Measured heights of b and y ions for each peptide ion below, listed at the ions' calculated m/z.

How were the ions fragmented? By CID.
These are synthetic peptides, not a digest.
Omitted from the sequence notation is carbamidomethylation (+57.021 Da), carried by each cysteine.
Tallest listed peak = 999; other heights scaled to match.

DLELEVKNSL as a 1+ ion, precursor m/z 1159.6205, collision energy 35
358.161 [100] [b3]  461.272 [420] [y4]
471.245 [160] [b4]  560.340 [380] [y5]
600.288 [529] [b5]  689.383 [110] [y6]
699.356 [739] [b6]  802.467 [230] [y7]
827.451 [80] [b7]  931.509 [90] [y8]
941.494 [919] [b8]  1028.526 [999] [b9]
1044.594 [340] [y9]

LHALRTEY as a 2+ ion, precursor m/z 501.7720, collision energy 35
182.081 [30] [y1]  251.150 [569] [b2]
322.187 [120] [b3]  411.235 [260] [b7++]
412.171 [80] [y3]  435.271 [20] [b4]
445.230 [649] [y7++]  568.273 [50] [y4]
591.373 [30] [b5]  681.357 [180] [y5]
692.420 [20] [b6]  752.394 [999] [y6]
821.463 [50] [b7]

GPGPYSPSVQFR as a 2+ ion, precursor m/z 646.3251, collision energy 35
322.187 [40] [y2]  367.203 [10] [y6++]
410.719 [10] [y7++]  450.246 [90] [y3]
472.219 [130] [b5]  540.777 [559] [y9++]
549.314 [30] [y4]  559.251 [140] [b6]
569.288 [260] [y10++]  617.814 [120] [y11++]
636.346 [40] [y5]  733.399 [999] [y6]
820.431 [430] [y7]  842.404 [30] [b9]
970.463 [20] [b10]  983.495 [80] [y8]
1080.547 [60] [y9]  1117.531 [10] [b11]
1137.569 [150] [y10]